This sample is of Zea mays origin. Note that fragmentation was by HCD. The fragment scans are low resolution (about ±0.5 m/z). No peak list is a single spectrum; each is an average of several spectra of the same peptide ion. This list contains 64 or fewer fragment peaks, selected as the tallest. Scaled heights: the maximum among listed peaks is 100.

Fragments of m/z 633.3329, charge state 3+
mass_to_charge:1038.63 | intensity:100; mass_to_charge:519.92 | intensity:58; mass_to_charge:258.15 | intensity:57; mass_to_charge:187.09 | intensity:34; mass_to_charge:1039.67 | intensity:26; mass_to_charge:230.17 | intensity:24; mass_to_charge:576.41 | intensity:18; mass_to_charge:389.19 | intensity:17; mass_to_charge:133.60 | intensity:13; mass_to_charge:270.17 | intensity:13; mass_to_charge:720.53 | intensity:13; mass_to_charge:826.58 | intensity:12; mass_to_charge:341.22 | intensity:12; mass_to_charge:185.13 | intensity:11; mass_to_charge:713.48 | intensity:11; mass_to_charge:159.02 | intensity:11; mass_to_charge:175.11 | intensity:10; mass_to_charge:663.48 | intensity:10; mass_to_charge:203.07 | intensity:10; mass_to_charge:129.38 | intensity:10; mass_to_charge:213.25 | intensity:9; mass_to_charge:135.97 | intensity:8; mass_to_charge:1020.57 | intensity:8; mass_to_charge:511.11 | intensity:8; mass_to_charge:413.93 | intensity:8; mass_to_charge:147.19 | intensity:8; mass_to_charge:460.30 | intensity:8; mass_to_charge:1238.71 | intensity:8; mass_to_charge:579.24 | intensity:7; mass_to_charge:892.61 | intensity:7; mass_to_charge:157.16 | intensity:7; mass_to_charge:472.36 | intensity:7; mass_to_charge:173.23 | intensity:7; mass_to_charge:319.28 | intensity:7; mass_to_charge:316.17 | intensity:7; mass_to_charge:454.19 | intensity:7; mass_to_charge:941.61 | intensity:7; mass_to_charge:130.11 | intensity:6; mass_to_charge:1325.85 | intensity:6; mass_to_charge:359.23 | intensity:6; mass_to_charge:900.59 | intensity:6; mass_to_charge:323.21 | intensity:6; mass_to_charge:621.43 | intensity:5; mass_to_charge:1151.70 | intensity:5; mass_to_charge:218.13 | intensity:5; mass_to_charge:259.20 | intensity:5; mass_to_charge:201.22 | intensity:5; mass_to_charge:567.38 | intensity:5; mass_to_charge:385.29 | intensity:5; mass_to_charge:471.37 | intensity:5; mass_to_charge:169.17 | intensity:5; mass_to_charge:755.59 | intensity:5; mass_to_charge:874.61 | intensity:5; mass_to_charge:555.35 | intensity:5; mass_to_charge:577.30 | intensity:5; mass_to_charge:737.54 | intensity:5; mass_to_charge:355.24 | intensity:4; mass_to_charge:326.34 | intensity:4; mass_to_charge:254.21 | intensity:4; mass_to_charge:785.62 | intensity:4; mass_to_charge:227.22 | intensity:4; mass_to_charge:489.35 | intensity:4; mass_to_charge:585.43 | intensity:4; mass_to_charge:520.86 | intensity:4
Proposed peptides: {"AWMALSSIPDLHSAVTAK": "high"}
Formula: C85H136N22O25S
Calculated monoisotopic mass: 1896.9768 Da
Explained intensity: 63%
Bond coverage: 15 of 17
Residues whose order the peaks leave open: A1-W2, A14-V15
Explained peaks:
  147.19 y1
  218.13 y2
  319.28 y3
  489.35 y5
  576.41 y6
  713.48 y7
  826.58 y8
  941.61 y9
  1038.63 y10
  519.92 y10^2
  1151.70 y11
  1238.71 y12
  1325.85 y13
  663.48 y13^2
  755.59 y15^2
  258.15 b2
  389.19 b3
  460.30 b4
  130.11 y1-NH3
  201.22 y2-NH3
  472.36 y5-NH3
  1020.57 y10-H2O
  567.38 y11-H2O^2
  555.35 b5-H2O
  230.17 a2
  341.22 y10-H2O^3 or y10-NH3^3
  159.02 immonium W
  577.30 y6 13C
  1039.67 y10 13C